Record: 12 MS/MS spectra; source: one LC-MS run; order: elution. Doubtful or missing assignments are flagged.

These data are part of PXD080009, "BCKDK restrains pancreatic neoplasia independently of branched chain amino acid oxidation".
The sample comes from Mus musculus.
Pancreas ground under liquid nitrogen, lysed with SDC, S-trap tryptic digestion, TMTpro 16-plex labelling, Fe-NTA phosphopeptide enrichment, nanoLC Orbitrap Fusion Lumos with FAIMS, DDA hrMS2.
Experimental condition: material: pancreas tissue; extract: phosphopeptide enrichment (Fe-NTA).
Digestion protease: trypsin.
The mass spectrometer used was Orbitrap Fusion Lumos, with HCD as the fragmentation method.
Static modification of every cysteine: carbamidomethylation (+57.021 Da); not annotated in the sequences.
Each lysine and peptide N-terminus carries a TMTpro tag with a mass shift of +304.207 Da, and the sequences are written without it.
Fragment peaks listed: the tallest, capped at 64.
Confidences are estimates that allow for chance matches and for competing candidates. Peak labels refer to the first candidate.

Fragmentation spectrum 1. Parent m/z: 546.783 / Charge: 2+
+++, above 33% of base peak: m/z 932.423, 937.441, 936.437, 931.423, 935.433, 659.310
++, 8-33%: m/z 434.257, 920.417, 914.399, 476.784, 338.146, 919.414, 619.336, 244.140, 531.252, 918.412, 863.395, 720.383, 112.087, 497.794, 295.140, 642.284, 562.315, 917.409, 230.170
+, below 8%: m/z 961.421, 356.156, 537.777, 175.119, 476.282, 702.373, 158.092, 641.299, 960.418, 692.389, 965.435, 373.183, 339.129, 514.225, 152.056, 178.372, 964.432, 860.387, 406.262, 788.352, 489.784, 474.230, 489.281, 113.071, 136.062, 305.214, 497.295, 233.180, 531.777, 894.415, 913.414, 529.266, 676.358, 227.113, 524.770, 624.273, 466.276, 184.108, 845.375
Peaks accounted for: 175.119 [y1+], 244.140 [y2+], 373.183 [y3+], 474.230 [y4+], 531.252 [y5+], 659.310 [y6+], 434.257 [b1+], 562.315 [b2+], 619.336 [b3+], 720.383 [b4+], 158.092 [y1-NH3+], 227.113 [y2-NH3+], 356.156 [y3-NH3+], 514.225 [y5-NH3+], 641.299 [y6-H2O+], 642.284 [y6-NH3+], 702.373 [b4-H2O+], 406.262 [a1+], 692.389 [a4+], 537.777 [p-H2O++], 112.087 [imm R-NH3], 305.214 [whole tag]
Peptide call: EQGTES(-h2o)R, 90%
Mods: dehydration on S6
Molecular formula: C38[13C]7H74N12[15N]2O17
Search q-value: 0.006
Organism: Mus musculus

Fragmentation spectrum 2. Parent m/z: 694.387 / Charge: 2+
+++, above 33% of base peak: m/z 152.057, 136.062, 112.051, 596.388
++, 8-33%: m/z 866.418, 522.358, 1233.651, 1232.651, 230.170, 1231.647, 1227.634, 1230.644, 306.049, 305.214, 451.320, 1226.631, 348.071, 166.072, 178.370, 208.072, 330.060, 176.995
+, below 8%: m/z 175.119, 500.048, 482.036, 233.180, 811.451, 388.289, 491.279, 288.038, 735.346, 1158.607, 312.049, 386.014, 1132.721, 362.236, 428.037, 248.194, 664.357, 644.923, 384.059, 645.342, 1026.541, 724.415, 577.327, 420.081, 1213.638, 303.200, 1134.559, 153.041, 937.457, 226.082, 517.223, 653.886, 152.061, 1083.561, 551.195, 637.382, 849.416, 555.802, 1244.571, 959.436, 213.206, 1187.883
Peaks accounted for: 451.320 [y1+], 522.358 [y2+], 637.382 [y3+], 724.415 [y4+], 811.451 [y5+], 1026.541 [y8+], 362.236 [b1+], 577.327 [b4+], 664.357 [b5+], 866.418 [b7+], 937.457 [b8+], 305.214 [whole tag]
Peptide call: GGGTSSDAK, 85%
Mods: only the fixed ones
Molecular formula: C45[13C]14H100N12[15N]4O21
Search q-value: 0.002
Organism: Mus musculus

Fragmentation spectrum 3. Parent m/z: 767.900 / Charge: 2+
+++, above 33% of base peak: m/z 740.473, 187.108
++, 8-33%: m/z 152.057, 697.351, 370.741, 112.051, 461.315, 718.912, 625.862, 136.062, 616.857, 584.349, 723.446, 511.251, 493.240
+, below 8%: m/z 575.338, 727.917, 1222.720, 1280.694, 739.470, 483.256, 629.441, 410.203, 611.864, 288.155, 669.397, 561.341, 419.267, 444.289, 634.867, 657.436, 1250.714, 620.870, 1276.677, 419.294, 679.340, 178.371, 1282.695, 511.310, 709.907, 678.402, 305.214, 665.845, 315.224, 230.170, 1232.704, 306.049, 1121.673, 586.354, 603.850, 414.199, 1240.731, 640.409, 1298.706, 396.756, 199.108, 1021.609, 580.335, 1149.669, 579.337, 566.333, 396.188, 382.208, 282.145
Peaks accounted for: 187.108 [y2+], 288.155 [y3+], 697.351 [y7+], 461.315 [b1+], 657.436 [b3+], 679.340 [y7-H2O+], 640.409 [b3-NH3+], 740.473 [b4-H3PO4+], 419.267 [b5-H3PO4++], 1021.609 [b7-H3PO4+], 511.310 [b7-H3PO4++], 1149.669 [b8-H3PO4+], 575.338 [b8-H3PO4++], 1250.714 [b9-H3PO4+], 625.862 [b9-H3PO4++], 665.845 [b9-H2O++], 629.441 [a3+], 718.912 [p-H3PO4++], 199.108 [int. TP], 282.145 [int. PPS], 410.203 [int. PPSQ], 414.199 [int. PSQT], 511.251 [int. PPSQT], 305.214 [whole tag]
Peptide call: RPVT(ph)PPSQTPA, 99%
Mods: phosphorylation on T4
Molecular formula: C58[13C]7H109N16[15N]2O22P
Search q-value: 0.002
Organism: Mus musculus

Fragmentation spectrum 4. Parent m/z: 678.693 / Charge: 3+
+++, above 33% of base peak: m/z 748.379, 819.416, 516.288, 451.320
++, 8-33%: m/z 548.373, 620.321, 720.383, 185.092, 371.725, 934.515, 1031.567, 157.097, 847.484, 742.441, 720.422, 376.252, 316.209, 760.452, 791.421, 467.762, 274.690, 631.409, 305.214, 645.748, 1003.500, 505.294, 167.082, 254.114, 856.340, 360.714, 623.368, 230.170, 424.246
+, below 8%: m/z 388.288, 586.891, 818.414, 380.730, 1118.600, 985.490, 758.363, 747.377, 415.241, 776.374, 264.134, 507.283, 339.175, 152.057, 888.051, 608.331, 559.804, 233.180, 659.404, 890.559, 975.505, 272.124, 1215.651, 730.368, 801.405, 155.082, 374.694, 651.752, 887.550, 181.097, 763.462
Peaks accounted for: 451.320 [y1+], 548.373 [y2+], 274.690 [y2++], 631.409 [y3+], 316.209 [y3++], 760.452 [y4+], 380.730 [y4++], 847.484 [y5+], 424.246 [y5++], 934.515 [y6+], 467.762 [y6++], 1031.567 [y7+], 516.288 [y7++], 1118.600 [y8+], 559.804 [y8++], 1215.651 [y9+], 608.331 [y9++], 376.252 [b1+], 505.294 [b2+], 620.321 [b3+], 748.379 [b5+], 819.416 [b6+], 1003.500 [b8+], 742.441 [y4-H2O+], 371.725 [y4-H2O++], 415.241 [y5-H2O++], 507.283 [y7-H2O++], 730.368 [b5-H2O+], 801.405 [b6-H2O+], 985.490 [b8-H2O+], 720.383 [a5+], 791.421 [a6+], 975.505 [a8+], 157.097 [int. PS-CO], 167.082 [int. PS-H2O], 181.097 [int. T(-h2o)P], 185.092 [int. PS], 254.114 [int. SPS-H2O], 272.124 [int. SPS], 305.214 [whole tag]
Peptide call: AEDGAAPSPSSET(-h2o)PK, 90%
Mods: dehydration on T13
Molecular formula: C75[13C]14H142N18[15N]4O31
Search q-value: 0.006
Organism: Mus musculus

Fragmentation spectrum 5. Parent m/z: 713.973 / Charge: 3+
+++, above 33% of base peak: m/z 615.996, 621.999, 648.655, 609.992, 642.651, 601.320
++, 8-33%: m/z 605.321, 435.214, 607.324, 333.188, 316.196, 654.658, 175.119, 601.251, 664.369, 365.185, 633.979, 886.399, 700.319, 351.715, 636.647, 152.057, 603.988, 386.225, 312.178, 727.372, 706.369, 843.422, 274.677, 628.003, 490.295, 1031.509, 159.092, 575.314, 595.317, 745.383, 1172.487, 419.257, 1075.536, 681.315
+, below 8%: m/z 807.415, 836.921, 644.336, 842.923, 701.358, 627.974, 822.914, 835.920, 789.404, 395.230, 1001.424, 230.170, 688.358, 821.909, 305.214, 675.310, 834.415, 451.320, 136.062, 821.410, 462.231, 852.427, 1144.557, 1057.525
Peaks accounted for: 175.119 [y1+], 333.188 [y3+], 462.231 [y4+], 575.314 [y5+], 274.677 [b2++], 365.185 [b3++], 644.336 [y6-H3PO4+], 745.383 [y7-H3PO4+], 1075.536 [y11-H3PO4+], 316.196 [b3-H3PO4++], 351.715 [b4-H3PO4++], 435.214 [b5-H3PO4++], 681.315 [p-H3PO4+++], 305.214 [whole tag]
Peptide call: SRT(ph)AS(ph)GSSVTS(ph)LEGTR, 60%; else S(ph)RTAS(ph)GSSVTS(ph)LEGTR, 10%; else SRT(ph)AS(ph)GSSVT(ph)SLEGTR, 5%; else SRT(ph)ASGSS(ph)VTS(ph)LEGTR, 5%
The doubt is over which residue is modified.
Organism: Mus musculus

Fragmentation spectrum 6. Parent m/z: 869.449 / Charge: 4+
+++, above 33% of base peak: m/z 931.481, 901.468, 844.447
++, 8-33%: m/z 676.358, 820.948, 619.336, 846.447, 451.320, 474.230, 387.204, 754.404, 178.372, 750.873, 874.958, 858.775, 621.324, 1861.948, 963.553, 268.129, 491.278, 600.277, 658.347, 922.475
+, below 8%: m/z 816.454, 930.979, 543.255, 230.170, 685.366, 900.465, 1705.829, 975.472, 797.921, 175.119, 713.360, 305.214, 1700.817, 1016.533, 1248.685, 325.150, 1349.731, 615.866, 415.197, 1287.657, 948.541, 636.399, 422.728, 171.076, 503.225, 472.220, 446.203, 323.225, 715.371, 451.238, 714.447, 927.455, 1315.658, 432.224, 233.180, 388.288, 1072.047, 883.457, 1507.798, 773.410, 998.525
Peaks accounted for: 175.119 [y1+], 474.230 [y4+], 963.553 [y6+], 1248.685 [y9+], 1349.731 [y10+], 1507.798 [y12+], 754.404 [y12++], 797.921 [y13++], 846.447 [y14++], 874.958 [y15++], 1861.948 [y16+], 931.481 [y16++], 621.324 [y16+++], 1016.533 [y18++], 1287.657 [y23++], 858.775 [y23+++], 491.278 [b2+], 619.336 [b3+], 676.358 [b4+], 773.410 [b5+], 844.447 [b6+], 901.468 [b7+], 998.525 [b8+], 1315.658 [b11+], 922.475 [y16-H2O++], 1072.047 [y19-NH3++], 658.347 [b4-H2O+], 883.457 [b7-H2O+], 816.454 [a6+], 171.076 [int. P(ox)G], 268.129 [int. GPP(ox)], 325.150 [int. GPP(ox)G], 415.197 [int. PP(ox)GF], 446.203 [int. P(ox)GFQ], 503.225 [int. P(ox)GFQG], 543.255 [int. PP(ox)GFQ], 600.277 [int. PP(ox)GFQG], 305.214 [whole tag]
Peptide call: GEQGPAGPP(ox)GFQGLP(ox)GPSGTTGEVGKP(ox)GER, 70%

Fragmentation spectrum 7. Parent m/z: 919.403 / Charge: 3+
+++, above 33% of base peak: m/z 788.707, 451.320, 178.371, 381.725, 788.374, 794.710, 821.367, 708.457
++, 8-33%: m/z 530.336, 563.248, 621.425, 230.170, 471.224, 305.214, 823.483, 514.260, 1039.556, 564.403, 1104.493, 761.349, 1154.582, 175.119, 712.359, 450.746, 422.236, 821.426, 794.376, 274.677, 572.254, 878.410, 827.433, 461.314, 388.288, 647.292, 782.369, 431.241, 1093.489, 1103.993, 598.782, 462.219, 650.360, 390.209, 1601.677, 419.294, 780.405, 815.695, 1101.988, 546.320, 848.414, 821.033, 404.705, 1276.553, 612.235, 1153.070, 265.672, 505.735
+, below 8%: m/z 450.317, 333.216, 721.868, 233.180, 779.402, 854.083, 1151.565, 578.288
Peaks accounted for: 451.320 [y1+], 564.403 [y2+], 621.425 [y3+], 708.457 [y4+], 823.483 [y5+], 1039.556 [y7+], 1154.582 [y8+], 461.314 [b1+], 471.224 [b5++], 612.235 [b7++], 530.336 [b2-H3PO4+], 265.672 [b2-H3PO4++], 404.705 [b4-H2O++], 422.236 [b5-H3PO4++], 462.219 [b5-H2O++], 505.735 [b6-H3PO4++], 563.248 [b7-H3PO4++], 305.214 [whole tag]
Peptide call: RS(ph)PTDS(ph)DVS(ph)LDSEDSGLK, 70%; else RS(ph)PT(ph)DSDVS(ph)LDSEDSGLK, 25%
The doubt is over which residue is modified.

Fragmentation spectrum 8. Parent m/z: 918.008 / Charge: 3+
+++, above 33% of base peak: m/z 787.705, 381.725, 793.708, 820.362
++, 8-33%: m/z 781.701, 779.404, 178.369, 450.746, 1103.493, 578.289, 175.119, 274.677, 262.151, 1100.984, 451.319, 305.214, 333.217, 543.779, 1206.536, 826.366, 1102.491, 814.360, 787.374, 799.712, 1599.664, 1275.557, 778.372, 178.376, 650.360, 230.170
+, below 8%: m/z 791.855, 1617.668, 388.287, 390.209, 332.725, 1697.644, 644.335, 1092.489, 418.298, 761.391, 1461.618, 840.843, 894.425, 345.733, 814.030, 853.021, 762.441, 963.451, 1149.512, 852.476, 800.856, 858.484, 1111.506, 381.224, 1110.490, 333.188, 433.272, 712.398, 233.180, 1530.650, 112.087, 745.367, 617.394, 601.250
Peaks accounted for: 175.119 [y1+], 262.151 [y2+], 390.209 [y3+], 650.360 [y5+], 779.404 [y6+], 894.425 [y7+], 274.677 [b2++], 761.391 [y6-H2O+], 963.451 [y8-H3PO4+], 1092.489 [y9-H3PO4+], 1149.512 [y10-H3PO4+], 1206.536 [y11-H3PO4+], 112.087 [imm R-NH3], 305.214 [whole tag]
Peptide call: SRVNS(ph)S(ph)GES(ph)GGES(ph)DEFLQSR, 75%

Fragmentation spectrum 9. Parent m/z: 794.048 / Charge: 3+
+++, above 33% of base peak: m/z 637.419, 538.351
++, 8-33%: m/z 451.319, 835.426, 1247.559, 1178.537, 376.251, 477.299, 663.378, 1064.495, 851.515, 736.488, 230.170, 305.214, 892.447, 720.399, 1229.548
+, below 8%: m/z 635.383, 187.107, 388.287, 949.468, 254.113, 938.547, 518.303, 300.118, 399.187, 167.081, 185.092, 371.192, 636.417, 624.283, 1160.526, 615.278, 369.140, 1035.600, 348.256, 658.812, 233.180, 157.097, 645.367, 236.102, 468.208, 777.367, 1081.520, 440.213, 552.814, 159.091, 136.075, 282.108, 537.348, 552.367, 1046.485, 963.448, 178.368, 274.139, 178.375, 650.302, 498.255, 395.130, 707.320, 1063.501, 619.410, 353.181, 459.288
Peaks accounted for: 451.319 [y1+], 538.351 [y2+], 637.419 [y3+], 736.488 [y4+], 851.515 [y5+], 376.251 [b1+], 477.299 [b2+], 663.378 [b3+], 720.399 [b4+], 835.426 [b5+], 892.447 [b6+], 949.468 [b7+], 1064.495 [b8+], 1178.537 [b9+], 619.410 [y3-H2O+], 552.814 [y8-H3PO4++], 459.288 [b2-H2O+], 645.367 [b3-H2O+], 1046.485 [b8-H2O+], 1160.526 [b9-H2O+], 1247.559 [b10-H2O+], 348.256 [a1+], 635.383 [a3+], 157.097 [int. SP-CO], 167.081 [int. SP-H2O], 185.092 [int. SP], 187.107 [int. VS], 159.091 [imm W], 305.214 [whole tag]
Peptide call: ATWGDGGDNSPS(ph)N(deam)VVSK, 90%
Mods: phosphorylation on S12 and deamidation on N13
Molecular formula: C86[13C]14H157N22[15N]4O38P
Organism: Mus musculus

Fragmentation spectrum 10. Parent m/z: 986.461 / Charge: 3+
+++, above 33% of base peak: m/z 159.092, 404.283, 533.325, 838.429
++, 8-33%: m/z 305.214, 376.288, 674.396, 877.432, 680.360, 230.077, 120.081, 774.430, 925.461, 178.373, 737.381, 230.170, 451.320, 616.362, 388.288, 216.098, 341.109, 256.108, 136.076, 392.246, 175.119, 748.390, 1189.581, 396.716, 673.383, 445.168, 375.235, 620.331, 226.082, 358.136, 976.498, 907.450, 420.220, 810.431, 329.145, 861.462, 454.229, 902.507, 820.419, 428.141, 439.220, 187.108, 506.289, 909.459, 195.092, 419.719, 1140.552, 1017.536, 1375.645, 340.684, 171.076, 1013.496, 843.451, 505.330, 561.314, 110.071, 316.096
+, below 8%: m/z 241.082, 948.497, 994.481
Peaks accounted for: 175.119 [y1+], 375.235 [y3+], 561.314 [y4+], 674.396 [y5+], 902.507 [y7+], 1017.536 [y8+], 1189.581 [y10+], 1375.645 [y12+], 392.246 [b1+], 506.289 [b2+], 620.331 [b3+], 748.390 [b4+], 877.432 [b5+], 976.498 [b6+], 120.081 [imm F], 159.092 [imm W], 305.214 [whole tag]
Peptide call: SNNQEVSAFGEDGEGDDLDLWTVR, 99%
Mods: only the fixed ones
Molecular formula: C119[13C]7H190N32[15N]2O48
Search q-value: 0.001
Organism: Mus musculus

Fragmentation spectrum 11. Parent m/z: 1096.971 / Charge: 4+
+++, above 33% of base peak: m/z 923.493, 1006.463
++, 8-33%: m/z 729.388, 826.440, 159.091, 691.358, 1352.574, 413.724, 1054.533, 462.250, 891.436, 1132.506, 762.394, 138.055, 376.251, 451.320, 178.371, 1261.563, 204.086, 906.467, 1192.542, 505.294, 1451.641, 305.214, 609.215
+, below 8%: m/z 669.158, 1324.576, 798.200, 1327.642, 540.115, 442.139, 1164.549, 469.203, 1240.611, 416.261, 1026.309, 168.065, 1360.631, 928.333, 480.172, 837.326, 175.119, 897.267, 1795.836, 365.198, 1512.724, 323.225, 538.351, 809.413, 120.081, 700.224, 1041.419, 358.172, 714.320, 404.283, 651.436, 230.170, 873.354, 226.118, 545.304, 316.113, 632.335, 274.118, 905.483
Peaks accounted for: 175.119 [y1+], 416.261 [y3+], 545.304 [y4+], 632.335 [y5+], 729.388 [y6+], 365.198 [y6++], 826.440 [y7+], 413.724 [y7++], 923.493 [y8+], 462.250 [y8++], 1054.533 [y9+], 1240.611 [y10+], 1327.642 [y11+], 1512.724 [y13+], 1795.836 [y16+], 376.251 [b1+], 505.294 [b2+], 691.358 [b4+], 762.394 [b5+], 891.436 [b6+], 1006.463 [b7+], 1192.542 [b8+], 1352.574 [b9+], 1451.641 [b10+], 809.413 [y7-NH3+], 905.483 [y8-H2O+], 906.467 [y8-NH3+], 1164.549 [a8+], 1324.576 [a9+], 274.118 [int. SW], 316.113 [int. EGE], 469.203 [int. PAN(deam)GQ], 540.115 [int. PCS(ph)D], 669.158 [int. PCS(ph)DE], 798.200 [int. PCS(ph)DEE], 159.091 [imm W], 305.214 [whole tag]
Peptide call: AEGEAEDWCVPCS(ph)DEEVELPAN(deam)GQSWMPPPSEIQR, 90%
Mods: phosphorylation on S13 and deamidation on N22
Molecular formula: C177[13C]7H276N45[15N]2O69PS3

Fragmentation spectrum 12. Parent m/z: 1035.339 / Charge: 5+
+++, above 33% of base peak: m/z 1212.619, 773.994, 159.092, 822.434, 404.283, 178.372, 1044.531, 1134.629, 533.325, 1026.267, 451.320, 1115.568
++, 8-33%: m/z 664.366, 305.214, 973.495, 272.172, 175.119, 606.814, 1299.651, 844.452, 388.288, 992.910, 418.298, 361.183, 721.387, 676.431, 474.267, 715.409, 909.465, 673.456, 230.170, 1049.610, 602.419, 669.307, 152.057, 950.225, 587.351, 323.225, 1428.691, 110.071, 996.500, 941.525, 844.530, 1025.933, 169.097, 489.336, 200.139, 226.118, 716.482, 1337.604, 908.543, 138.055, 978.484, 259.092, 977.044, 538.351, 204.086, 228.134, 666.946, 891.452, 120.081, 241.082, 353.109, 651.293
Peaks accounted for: 175.119 [y1+], 361.183 [y3+], 474.267 [y4+], 587.351 [y5+], 715.409 [y6+], 844.452 [y7+], 973.495 [y8+], 1044.531 [y9+], 1115.568 [y10+], 1212.619 [y11+], 606.814 [y11++], 1299.651 [y12+], 1428.691 [y13+], 418.298 [b1+], 489.336 [b2+], 602.419 [b3+], 673.456 [b4+], 666.946 [b7++], 716.482 [b8++], 773.994 [b9++], 908.543 [b12++], 844.530 [b16+++], 950.225 [b19+++], 992.910 [b20+++], 1025.933 [b21+++], 1049.610 [b22+++], 169.097 [int. PA], 200.139 [int. LN-CO], 228.134 [int. LN], 241.082 [int. EE-H2O], 259.092 [int. EE], 305.214 [whole tag], 1026.267 [b21+++ iso1]
Peptide call: IALALNKVDGPDVALKDSDQVAQS(ph)DGEESPAAEEQLLGER selected as M+2, 50%; else IALALNKVDGPDVALKDS(ph)DQVAQSDGEESPAAEEQLLGER selected as M+2, 45%
The doubt is over which residue is modified.
Organism: Mus musculus